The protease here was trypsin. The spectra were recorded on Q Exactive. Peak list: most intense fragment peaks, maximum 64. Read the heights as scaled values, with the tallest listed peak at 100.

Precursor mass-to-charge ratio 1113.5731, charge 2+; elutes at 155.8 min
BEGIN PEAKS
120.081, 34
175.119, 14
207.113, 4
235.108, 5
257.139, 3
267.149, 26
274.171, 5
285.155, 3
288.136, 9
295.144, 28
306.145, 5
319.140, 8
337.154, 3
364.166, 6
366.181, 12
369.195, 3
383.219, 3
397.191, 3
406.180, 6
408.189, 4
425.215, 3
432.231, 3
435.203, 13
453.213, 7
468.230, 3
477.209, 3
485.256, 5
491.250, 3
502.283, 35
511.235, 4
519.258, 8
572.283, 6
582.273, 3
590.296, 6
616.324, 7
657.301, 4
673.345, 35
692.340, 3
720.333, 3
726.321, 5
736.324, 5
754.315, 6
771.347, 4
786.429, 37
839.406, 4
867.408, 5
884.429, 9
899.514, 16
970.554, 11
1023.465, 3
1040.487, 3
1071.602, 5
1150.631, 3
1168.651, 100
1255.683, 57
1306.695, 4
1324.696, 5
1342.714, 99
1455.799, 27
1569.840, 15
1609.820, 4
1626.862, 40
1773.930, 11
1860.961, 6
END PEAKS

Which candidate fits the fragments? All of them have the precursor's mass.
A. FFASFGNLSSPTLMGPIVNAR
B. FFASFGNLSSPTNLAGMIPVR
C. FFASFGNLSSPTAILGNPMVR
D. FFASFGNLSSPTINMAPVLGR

C

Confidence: confident, 99%
Peaks accounted for: y1 at 175.12, y4 at 502.28, y5 at 616.32, y6 at 673.35, y7 at 786.43, y8 at 899.51, y9 at 970.55, y10 at 1071.60, y11 at 1168.65, y12 at 1255.68, y13 at 1342.71, y14 at 1455.80, y15 at 1569.84, y16 at 1626.86, y17 at 1773.93, y18 at 1860.96, b2 at 295.14, b3 at 366.18, b4 at 453.21, b6 at 657.30, b7 at 771.35, b8 at 884.43, y4-NH3 at 485.26, y11-H2O at 1150.63, y13-H2O at 1324.70, b4-H2O at 435.20, b5-H2O at 582.27, b7-NH3 at 754.32, b8-NH3 at 867.41, b10-H2O at 1040.49, a2 at 267.15, a4 at 425.22, int. SF-CO at 207.11, int. SF at 235.11, int. GNL at 285.16, int. FAS-H2O at 288.14, int. FAS at 306.15, int. FGN at 319.14, imm. F at 120.08